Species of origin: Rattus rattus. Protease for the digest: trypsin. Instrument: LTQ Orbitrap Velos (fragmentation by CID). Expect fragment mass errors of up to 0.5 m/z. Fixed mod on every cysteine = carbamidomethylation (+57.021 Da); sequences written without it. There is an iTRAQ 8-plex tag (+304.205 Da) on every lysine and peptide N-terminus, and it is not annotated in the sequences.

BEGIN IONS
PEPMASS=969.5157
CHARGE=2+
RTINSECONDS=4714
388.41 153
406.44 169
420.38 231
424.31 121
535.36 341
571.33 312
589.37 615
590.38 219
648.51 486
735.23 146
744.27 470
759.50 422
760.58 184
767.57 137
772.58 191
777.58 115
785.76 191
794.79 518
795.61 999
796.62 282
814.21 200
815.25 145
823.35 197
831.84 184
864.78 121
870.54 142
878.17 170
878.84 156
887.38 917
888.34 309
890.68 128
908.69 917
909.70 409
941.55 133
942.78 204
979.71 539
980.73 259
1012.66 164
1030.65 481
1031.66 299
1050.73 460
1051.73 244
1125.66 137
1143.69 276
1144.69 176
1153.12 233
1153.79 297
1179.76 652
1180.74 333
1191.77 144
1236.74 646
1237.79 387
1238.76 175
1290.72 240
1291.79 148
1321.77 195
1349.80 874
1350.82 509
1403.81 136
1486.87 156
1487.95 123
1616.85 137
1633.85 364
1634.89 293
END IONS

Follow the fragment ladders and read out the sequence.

With a charge of 2+, the precursor at m/z 969.5157 amounts to 1937.017 Da as a neutral molecule.

The y series goes from the C-terminus, and its starting value is water plus a proton (19.018):
y? 589.37: +570.35 = a stretch that the mass alone does not identify
y? 759.50: +170.13 = possibly A + V, or G + L/I (order not shown)
y? 1030.65: +271.15 = possibly D + R (order not shown)
y? 1143.69: +113.04 = L/I
y? 1290.72: +147.03 = F
y? 1403.81: +113.09 = L/I
How far from the last y ion to MH+? 534.21 = possibly D + D, or E + T, or M + V, after taking off the terminal +304.21 (order not shown)

From the N-terminus, the b series, with one proton (1.007) as its origin:
b1 406.44: +405.43 = T with the terminal +304.21
b2 535.36: +128.92 = E
b3 648.51: +113.15 = L/I
b4 795.61: +147.10 = F
b5 908.69: +113.08 = L/I
b6 979.71: +71.02 = A
b7 1050.73: +71.02 = A
b8 1179.76: +129.03 = E
b9 1236.74: +56.98 = G
b10 1349.80: +113.06 = L/I
b11 1486.87: +137.07 = H
What remains between the final b ion and the whole peptide (MH+, less water)? 433.14 = a stretch that the mass alone does not identify

Sequence with mass gaps: TELFLAAEGLH[gap 433.14]. Any L could be I.

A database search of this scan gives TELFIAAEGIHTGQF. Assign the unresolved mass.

Gap 433.14 -> TGQF (433.196)
The whole peptide comes to 1937.020 Da, against 1937.017 measured.

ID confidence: very strong
Matched peaks:
ion	m/z
y5	589.37
y7	759.50
y10	1030.65
y11	1143.69
y12	1290.72
y13	1403.81
b1	406.44
b2	535.36
b3	648.51
b4	795.61
b5	908.69
b6	979.71
b7	1050.73
b8	1179.76
b9	1236.74
b10	1349.80
b11	1486.87
b11²⁺	744.27
b12²⁺	794.79
b14²⁺	887.38
y5-H2O	571.33
y8-H2O	870.54
y9-H2O	941.55
y10-H2O	1012.66
y11-H2O	1125.66
b4-H2O	777.58
b5-H2O	890.68
a4	767.57
y5 iso1	590.38
y7 iso1	760.58
b4 iso1	796.62
b5 iso1	909.70
b6 iso1	980.73
y10 iso1	1031.66
b7 iso1	1051.73
y11 iso1	1144.69
b8 iso1	1180.74
b9 iso1	1237.79
y12 iso1	1291.79
b10 iso1	1350.82
b11 iso1	1487.95